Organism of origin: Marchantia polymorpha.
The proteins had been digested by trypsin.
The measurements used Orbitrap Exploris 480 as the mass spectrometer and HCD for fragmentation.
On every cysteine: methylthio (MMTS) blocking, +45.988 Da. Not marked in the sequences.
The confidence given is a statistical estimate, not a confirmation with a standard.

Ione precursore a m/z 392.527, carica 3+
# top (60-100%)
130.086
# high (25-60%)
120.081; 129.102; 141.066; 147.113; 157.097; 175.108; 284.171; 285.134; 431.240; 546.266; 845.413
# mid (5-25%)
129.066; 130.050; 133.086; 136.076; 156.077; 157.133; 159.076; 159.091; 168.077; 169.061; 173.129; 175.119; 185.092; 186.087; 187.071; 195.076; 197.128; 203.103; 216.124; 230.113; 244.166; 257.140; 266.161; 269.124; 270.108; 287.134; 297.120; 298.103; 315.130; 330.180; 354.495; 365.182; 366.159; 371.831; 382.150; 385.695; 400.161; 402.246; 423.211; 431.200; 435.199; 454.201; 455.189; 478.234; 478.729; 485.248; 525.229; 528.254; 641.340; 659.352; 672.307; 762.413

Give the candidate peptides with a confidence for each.
TTQGEIDFHK, 99%

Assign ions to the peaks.
120.081 [imm(F)] | 129.102 [y1-18] | 130.086 [y1-17] | 147.113 [y1] | 159.076 [internal GE-28] | 169.061 [internal GE-18] | 175.108 [a2] | 185.092 [b2-18] | 186.087 [internal QG] | 187.071 [internal GE] | 203.103 [b2] | 216.124 [y3^2+] | 230.113 [internal TQ] | 257.140 [internal FH-28] | 266.161 [y2-18] | 269.124 [internal TQG-18] | 284.171 [y2] | 285.134 [internal FH] | 287.134 [internal TQG] | 297.120 [internal QGE-18] | 315.130 [internal QGE] | 330.180 [y5^2+] | 385.695 [y6-18^2+] | 400.161 [internal DFH] | 423.211 [y7^2+] | 431.240 [y3] | 478.234 [y8-18^2+] | 478.729 [y8-17^2+] | 528.254 [y4-18] | 546.266 [y4] | 641.340 [y5-18] | 659.352 [y5] | 845.413 [y7]

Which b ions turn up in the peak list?
b2.